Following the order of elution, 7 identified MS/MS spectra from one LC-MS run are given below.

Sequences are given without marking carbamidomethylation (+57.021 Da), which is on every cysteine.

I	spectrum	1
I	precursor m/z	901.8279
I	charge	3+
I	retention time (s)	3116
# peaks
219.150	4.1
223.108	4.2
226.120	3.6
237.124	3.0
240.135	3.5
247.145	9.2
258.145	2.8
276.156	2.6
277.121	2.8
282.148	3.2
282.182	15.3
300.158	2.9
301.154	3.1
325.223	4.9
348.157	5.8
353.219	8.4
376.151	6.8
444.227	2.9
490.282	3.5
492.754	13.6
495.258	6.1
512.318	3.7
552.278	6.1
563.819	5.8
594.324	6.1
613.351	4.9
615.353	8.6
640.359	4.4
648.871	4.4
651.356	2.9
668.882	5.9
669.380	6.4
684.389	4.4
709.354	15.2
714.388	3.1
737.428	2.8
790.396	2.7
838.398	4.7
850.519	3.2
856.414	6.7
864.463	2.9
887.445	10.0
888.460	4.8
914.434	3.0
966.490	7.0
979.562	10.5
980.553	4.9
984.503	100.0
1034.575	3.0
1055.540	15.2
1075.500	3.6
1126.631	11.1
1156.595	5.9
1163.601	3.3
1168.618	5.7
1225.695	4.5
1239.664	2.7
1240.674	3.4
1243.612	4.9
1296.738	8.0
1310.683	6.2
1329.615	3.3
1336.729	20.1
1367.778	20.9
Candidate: KLVGNPQLEFVAAPALAPPTAQVDEK (99%)
Labelled peaks:
* 984.50 = y9
* 1367.78 = b13
* 1336.73 = y13
* 282.18 = internal PAL
* 1055.54 = y10
* 492.75 = y9²⁺
* 1126.63 = b10
* 979.56 = b9
* 887.45 = y8
* 247.15 = internal FV
* 353.22 = internal APAL
* 1296.74 = b12
* 966.49 = y9-H2O
* 594.32 = internal PPTAQV
* 495.26 = internal PPTAQ
* 563.82 = b10²⁺
* 1168.62 = y11
* 613.35 = b11²⁺
* 1225.70 = b11
* 640.36 = b12-NH3²⁺
* 684.39 = b13²⁺
* 648.87 = b12²⁺
* 219.15 = internal FV-CO
* 512.32 = b5
* 226.12 = internal PQ
* 240.14 = internal AAP
* 490.28 = b9²⁺
* 1240.67 = y12+i
* 850.52 = b8
* 301.15 = internal TAQ
* 714.39 = internal PQLEFV
* 1034.58 = b21-H2O²⁺
* 444.23 = y8²⁺
* 737.43 = b7
* 258.15 = y2-H2O
* 277.12 = internal EF
* 790.40 = y7
* 1239.66 = y12
* 276.16 = y2

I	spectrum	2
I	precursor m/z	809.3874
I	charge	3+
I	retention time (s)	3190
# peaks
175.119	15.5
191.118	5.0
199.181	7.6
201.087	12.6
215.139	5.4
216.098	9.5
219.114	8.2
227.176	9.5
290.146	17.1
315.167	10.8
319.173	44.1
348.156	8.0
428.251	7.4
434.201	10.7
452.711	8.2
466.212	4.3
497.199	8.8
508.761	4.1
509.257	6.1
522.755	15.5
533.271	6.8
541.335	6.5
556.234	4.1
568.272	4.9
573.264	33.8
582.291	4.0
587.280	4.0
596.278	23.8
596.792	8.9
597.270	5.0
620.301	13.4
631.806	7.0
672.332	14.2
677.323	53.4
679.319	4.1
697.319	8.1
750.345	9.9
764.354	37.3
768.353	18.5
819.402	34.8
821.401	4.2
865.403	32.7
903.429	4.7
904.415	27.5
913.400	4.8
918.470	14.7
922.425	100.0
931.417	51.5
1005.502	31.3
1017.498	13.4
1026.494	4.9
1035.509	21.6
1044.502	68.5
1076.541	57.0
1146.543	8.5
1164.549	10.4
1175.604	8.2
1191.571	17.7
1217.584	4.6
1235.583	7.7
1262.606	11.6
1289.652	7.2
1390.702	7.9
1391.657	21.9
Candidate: TEEHVTAYLFAELGTSGSVDGSR (99%)
Labelled peaks:
* 922.43 = y10
* 1044.50 = b9
* 677.32 = y7
* 931.42 = b8
* 319.17 = y3
* 764.35 = y8
* 865.40 = y9
* 904.42 = y10-H2O
* 1391.66 = b12
* 1035.51 = y11
* 768.35 = b7
* 1191.57 = b10
* 175.12 = y1
* 522.76 = b9²⁺
* 620.30 = y6
* 1017.50 = y11-H2O
* 201.09 = internal AE
* 1262.61 = b11
* 434.20 = y4
* 1164.55 = y12
* 750.35 = b7-H2O
* 497.20 = b4
* 1146.54 = y12-H2O
* 452.71 = y10-H2O²⁺
* 219.11 = internal FA
* 697.32 = b6
* 348.16 = internal FAE
* 1235.58 = y13
* 631.81 = b11²⁺
* 533.27 = y5
* 509.26 = y11-H2O²⁺
* 191.12 = internal FA-CO
* 1026.49 = b9-H2O
* 913.40 = b8-H2O
* 903.43 = a8
* 1217.58 = y13-H2O
* 466.21 = b8²⁺
* 821.40 = y16-NH3²⁺
* 587.28 = b10-H2O²⁺
Further peaks fit a co-eluting peptide: ILTNVASVFVPADDR/2 at m/z 808.94, with b2 227.18, y2 290.15, b5 541.34, y5 573.26, y6 672.33, y7 819.40, y8 918.47, y9 1005.50, y10 1076.54, y11 1175.60, y12 1289.65, y13 1390.70

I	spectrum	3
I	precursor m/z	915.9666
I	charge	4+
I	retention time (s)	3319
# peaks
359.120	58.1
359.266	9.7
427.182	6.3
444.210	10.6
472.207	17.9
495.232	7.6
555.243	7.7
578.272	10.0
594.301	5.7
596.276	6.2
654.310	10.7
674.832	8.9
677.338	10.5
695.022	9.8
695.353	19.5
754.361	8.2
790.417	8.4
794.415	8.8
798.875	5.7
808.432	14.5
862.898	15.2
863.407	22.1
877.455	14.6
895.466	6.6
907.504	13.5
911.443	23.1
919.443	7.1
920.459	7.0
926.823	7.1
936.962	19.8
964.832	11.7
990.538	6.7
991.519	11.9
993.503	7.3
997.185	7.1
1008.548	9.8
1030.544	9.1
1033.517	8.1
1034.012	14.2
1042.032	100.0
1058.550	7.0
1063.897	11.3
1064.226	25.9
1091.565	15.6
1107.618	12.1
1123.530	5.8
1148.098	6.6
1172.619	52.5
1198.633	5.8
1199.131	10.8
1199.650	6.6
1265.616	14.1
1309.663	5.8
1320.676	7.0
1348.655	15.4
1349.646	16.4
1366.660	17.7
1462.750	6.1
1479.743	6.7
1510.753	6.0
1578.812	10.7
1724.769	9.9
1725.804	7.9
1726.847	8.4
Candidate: DENITVVGGHSGVTIVPLFSQSNHPDLSSNAELVK (90%)
Labelled peaks:
* 1042.03 = y19²⁺
* 359.12 = b3
* 1172.62 = y11
* 1064.23 = y31³⁺+i
* 936.96 = y17²⁺
* 695.35 = y19³⁺+i
* 472.21 = b4
* 1366.66 = b14
* 1349.65 = b14-NH3
* 1091.57 = y20²⁺
* 1348.66 = b14-H2O
* 1034.01 = y19-NH3²⁺+i
* 1265.62 = b13
* 1063.90 = y31³⁺
* 1199.13 = y22²⁺+i
* 654.31 = b6-H2O
* 1578.81 = b16
* 444.21 = a4
* 695.02 = y19³⁺
* 359.27 = y3
* 674.83 = b14-H2O²⁺
* 754.36 = b7-NH3
* 1033.52 = y19-NH3²⁺
* 555.24 = b5-H2O
* 993.50 = y18²⁺
* 997.19 = y29³⁺
* 1058.55 = y10-NH3
* 1479.74 = b15
* 1148.10 = y21²⁺
* 1510.75 = y14
* 1309.66 = y12
* 1198.63 = y22²⁺

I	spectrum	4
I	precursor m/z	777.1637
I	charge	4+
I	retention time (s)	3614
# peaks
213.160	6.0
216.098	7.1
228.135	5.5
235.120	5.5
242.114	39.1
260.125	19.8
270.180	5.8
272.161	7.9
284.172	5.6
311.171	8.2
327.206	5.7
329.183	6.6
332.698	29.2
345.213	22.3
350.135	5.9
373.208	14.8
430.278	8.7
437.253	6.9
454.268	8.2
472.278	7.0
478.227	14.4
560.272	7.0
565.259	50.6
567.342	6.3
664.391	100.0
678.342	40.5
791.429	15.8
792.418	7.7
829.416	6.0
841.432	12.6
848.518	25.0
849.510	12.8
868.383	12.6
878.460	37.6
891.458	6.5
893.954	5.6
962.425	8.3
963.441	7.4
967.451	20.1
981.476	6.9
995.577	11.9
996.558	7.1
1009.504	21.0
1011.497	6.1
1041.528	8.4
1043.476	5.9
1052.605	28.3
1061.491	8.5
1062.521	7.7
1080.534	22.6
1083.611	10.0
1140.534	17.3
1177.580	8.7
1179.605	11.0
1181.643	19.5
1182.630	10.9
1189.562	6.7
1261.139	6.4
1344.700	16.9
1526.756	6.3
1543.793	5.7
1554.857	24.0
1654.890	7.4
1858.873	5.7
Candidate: TTGIVLDSGDGVTHVVPIYEGFALPHAIAR (90%)
Labelled peaks:
* 664.39 = y6
* 242.11 = b3-H2O
* 332.70 = y6²⁺
* 1052.61 = y10
* 848.52 = y8
* 1554.86 = y14
* 345.21 = a4
* 260.13 = b3
* 1181.64 = y11
* 1344.70 = y12
* 373.21 = b4
* 995.58 = y9
* 430.28 = y4
* 454.27 = b5-H2O
* 272.16 = internal TGI
* 472.28 = b5
* 560.27 = internal PIYEG
* 437.25 = internal VTHV
* 1261.14 = y24²⁺
* 567.34 = y5
* 213.16 = internal IV
* 350.14 = internal YEG
* 270.18 = internal GIV
* 284.17 = y5²⁺
* 235.12 = internal PH

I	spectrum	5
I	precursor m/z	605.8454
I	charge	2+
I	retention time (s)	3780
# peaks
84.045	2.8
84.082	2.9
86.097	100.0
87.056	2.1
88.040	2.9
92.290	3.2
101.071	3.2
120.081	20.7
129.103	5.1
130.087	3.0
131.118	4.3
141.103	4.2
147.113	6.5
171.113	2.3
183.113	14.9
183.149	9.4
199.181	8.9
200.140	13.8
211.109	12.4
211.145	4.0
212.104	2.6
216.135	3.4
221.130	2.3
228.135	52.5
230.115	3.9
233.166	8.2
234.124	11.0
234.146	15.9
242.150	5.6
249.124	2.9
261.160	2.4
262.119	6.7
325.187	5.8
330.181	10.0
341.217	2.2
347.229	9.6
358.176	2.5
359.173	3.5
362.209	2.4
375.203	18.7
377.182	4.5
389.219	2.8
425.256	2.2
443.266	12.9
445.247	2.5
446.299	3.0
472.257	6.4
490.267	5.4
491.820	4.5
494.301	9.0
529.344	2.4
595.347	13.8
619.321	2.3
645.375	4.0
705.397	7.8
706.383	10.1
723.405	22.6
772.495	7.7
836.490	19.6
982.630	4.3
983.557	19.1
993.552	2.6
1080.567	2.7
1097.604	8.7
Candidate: INFIQTFLSK (99%)
Labelled peaks:
* 86.10 = L/I immonium
* 228.14 = b2
* 723.41 = y6
* 120.08 = F immonium
* 836.49 = y7
* 983.56 = y8
* 375.20 = b3
* 234.15 = y2
* 200.14 = a2
* 595.35 = y5
* 211.11 = b2-NH3
* 234.12 = internal NF-CO
* 706.38 = y6-NH3
* 347.23 = y3
* 494.30 = y4
* 1097.60 = y9
* 233.17 = internal FI-CO
* 705.40 = y6-H2O
* 262.12 = internal NF
* 147.11 = y1
* 242.15 = internal IQ
* 490.27 = internal FIQT
* 129.10 = y1-H2O
* 377.18 = internal QTF
* 230.12 = internal QT
* 359.17 = internal QTF-H2O
* 216.14 = y2-H2O
* 101.07 = Q immonium
* 130.09 = y1-NH3
* 249.12 = internal TF
* 84.08 = K-NH3 immonium
* 389.22 = internal FIQ
* 84.05 = Q-NH3 immonium
* 1080.57 = y9-NH3
* 212.10 = internal QT-H2O
* 358.18 = b3-NH3
* 261.16 = internal FI
* 362.21 = y6²⁺
* 221.13 = internal TF-CO
* 87.06 = N immonium

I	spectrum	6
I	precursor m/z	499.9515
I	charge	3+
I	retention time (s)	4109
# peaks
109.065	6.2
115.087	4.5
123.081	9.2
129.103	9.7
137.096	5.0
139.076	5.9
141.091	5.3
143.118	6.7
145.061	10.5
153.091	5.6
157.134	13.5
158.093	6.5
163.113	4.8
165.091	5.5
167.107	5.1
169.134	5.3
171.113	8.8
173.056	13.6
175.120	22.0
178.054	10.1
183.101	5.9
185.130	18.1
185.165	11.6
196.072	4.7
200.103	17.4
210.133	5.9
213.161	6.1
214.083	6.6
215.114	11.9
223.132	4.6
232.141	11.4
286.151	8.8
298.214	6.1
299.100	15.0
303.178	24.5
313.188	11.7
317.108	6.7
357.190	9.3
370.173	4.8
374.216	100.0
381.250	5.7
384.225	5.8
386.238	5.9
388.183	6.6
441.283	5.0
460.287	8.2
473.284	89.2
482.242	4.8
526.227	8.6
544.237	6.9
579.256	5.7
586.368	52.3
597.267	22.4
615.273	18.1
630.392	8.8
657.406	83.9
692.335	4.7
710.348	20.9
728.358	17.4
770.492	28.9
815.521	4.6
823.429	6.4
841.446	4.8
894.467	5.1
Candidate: DGSGVGAALIALVAAGR (99%)
Labelled peaks:
* 374.22 = y4
* 473.28 = y5
* 657.41 = y7
* 586.37 = y6
* 770.49 = y8
* 303.18 = y3
* 597.27 = b8-H2O
* 175.12 = y1
* 710.35 = b9-H2O
* 185.13 = internal AL
* 615.27 = b8
* 200.10 = internal GAA
* 728.36 = b9
* 299.10 = b4-H2O
* 173.06 = b2
* 157.13 = internal AL-CO
* 215.11 = y2-NH3
* 313.19 = internal GAAL
* 185.17 = internal LV-CO
* 232.14 = y2
* 145.06 = a2
* 357.19 = y4-NH3
* 286.15 = y3-NH3
* 171.11 = internal VA
* 526.23 = b7-H2O
* 544.24 = b7
* 317.11 = b4
* 143.12 = internal VA-CO
* 158.09 = y1-NH3
* 823.43 = b10-H2O
* 213.16 = internal LV
* 298.21 = internal ALI
* 894.47 = b11-H2O
* 841.45 = b10

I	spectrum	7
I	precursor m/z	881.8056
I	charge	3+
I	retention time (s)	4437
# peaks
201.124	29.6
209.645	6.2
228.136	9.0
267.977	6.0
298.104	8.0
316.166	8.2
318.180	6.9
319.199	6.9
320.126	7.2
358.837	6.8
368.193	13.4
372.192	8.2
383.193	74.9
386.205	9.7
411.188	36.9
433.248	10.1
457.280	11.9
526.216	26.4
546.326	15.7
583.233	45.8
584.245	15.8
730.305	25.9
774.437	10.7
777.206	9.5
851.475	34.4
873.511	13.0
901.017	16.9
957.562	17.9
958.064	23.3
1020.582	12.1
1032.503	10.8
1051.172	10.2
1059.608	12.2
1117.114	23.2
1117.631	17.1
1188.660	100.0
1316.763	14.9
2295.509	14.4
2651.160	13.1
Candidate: [-17.0265]-QADIDGFLVGGASLKPAFVDIINATK (99%)
Labelled peaks:
* 1188.66 = y11
* 383.19 = a4
* 583.23 = b6
* 411.19 = b4
* 851.48 = y17²⁺
* 201.12 = internal SL
* 526.22 = b5
* 730.31 = b7
* 958.06 = y19²⁺+i
* 1117.11 = y22²⁺
* 957.56 = y19²⁺
* 901.02 = y18²⁺
* 546.33 = y5
* 1316.76 = y12
* 873.51 = y8
* 1059.61 = y21²⁺
* 1020.58 = y9
* 774.44 = y7
* 433.25 = y4
* 228.14 = internal IN
* 316.17 = internal PAF
* 298.10 = b3
* 320.13 = internal DGF
* 319.20 = y3
* 318.18 = internal GFL

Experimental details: The biological source of the sample is Fusarium graminearum. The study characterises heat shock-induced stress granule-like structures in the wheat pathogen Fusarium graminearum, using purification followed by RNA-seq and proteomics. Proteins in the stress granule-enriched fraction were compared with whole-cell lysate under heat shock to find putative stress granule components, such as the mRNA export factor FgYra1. The sample: extract: stress granule-enriched fraction. Enzyme used for proteolysis: trypsin. Data were collected on Q Exactive.